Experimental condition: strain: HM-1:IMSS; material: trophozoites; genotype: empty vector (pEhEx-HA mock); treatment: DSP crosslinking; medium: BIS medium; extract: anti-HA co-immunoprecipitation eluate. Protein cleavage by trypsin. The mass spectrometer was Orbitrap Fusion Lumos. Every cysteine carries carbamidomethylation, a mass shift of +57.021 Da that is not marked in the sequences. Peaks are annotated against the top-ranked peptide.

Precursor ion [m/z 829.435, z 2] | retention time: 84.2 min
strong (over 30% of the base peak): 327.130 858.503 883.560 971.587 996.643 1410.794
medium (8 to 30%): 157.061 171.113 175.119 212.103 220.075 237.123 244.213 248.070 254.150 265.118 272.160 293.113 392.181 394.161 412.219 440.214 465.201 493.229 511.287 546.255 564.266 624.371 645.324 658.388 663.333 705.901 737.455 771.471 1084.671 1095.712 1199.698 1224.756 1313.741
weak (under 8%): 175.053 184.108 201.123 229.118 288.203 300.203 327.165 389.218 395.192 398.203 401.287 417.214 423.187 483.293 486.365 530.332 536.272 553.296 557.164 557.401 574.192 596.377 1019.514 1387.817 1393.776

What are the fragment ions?
175.12 y1
288.20 y2
401.29 y3
530.33 y4
658.39 y5
771.47 y6
858.50 y7
971.59 y8
1084.67 y9
1199.70 y10
1313.74 y11
1410.79 y12
705.90 y12^2
248.07 b2
574.19 b5
1393.78 y12-17
557.16 b5-17
220.08 a2
327.13 internal PND
440.21 internal PNDL
553.30 internal PNDLL

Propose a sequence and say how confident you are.
CSPNDLLSIQELLR
Confidence: 99%
Likely also present: VATYEVIPSAAALILK (2+), giving b2 171.11, b3 272.16, y4 486.37, y5 557.40, b5 564.27, b6 663.33, y9 883.56, y10 996.64, y11 1095.71, y12 1224.76, y13 1387.82